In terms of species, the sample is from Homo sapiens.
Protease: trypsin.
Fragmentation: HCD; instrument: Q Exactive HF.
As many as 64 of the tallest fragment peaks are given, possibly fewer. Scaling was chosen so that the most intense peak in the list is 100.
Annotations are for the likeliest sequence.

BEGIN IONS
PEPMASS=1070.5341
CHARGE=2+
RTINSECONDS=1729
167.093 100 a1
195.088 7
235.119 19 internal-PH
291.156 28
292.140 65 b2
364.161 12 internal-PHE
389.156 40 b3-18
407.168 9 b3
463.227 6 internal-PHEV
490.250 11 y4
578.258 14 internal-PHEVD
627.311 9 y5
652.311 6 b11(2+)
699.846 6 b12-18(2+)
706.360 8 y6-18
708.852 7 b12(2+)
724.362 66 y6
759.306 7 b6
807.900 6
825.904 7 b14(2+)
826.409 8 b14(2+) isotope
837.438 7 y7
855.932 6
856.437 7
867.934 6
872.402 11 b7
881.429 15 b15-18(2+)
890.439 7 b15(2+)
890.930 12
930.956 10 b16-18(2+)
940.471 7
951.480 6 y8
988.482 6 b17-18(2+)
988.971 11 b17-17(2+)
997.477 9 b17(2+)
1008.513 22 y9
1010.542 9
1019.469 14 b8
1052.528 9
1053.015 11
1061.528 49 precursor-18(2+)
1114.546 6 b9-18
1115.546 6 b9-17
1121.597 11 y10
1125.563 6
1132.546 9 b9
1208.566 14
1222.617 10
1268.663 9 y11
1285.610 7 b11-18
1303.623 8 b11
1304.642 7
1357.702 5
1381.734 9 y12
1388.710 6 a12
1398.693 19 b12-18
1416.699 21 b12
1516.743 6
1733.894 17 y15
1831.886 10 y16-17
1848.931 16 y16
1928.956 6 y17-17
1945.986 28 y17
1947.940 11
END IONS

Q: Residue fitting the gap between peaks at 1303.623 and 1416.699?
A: The separation is 113.076, consistent with leucine or isoleucine (L/I) at residue mass 113.084.

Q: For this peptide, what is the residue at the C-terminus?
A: Lysine, i.e. K.

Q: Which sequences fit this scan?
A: {"H[Carbamidomethyl]PDSHQLFIGNLPHEVDK": "fairly confident, 85%", "[Carbamidomethyl]-HPDSHQLFIGNLPHEVDK": "doubtful, 5%"}

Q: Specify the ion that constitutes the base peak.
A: The signal at m/z 167.093 is annotated a1: the first residue (H), charge 1+, minus CO.

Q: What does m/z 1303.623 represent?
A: The ion b11 gives the peak at m/z 1303.623; it corresponds to the first 11 residues (HPDSHQLFIGN), charge 1+.

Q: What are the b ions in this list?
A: b2, b3, b6, b7, b8, b9, b11, b12, b14, b15 and b17.

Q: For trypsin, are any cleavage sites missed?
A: None present.